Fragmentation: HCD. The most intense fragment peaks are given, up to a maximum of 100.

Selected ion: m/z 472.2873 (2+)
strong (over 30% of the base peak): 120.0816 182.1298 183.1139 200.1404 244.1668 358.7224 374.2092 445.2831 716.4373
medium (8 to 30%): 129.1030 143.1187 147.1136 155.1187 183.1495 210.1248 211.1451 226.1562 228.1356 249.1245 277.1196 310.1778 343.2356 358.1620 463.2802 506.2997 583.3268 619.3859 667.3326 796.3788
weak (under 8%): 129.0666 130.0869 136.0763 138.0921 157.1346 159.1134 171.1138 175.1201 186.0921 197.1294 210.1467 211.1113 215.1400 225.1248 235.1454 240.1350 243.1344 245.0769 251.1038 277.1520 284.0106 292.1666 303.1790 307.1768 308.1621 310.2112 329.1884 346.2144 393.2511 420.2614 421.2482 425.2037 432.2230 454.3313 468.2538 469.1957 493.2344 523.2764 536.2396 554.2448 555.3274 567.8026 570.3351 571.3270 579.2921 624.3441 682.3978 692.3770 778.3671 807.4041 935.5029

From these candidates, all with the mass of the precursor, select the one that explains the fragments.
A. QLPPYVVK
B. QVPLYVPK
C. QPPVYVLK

QVPLYVPK, labeled B. A count of matched b and y ions gives 1 for A, 8 for B and 1 for C.

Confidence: near certain, 99%
Labelled peaks: 129.1030 y(1)-H2O, 130.0869 y(1)-NH3, 136.0763 Imm-Y, 147.1136 y(1), 183.1495 PL-CO internal, 197.1294 VP internal, 200.1404 a(2), 210.1248 b(2)-H2O, 211.1113 b(2)-NH3, 211.1451 PL internal, 226.1562 y(2)-H2O, 228.1356 b(2), 244.1668 y(2), 307.1768 b(3)-H2O, 308.1621 b(3)-NH3, 310.2112 VPL internal, 343.2356 y(3), 358.7224 y(6)++, 374.2092 PLY internal, 420.2614 b(4)-H2O, 421.2482 b(4)-NH3, 463.2802 precursor-H2O++, 506.2997 y(4), 570.3351 PLYVP internal, 583.3268 b(5)-H2O, 619.3859 y(5), 682.3978 b(6)-H2O, 716.4373 y(6)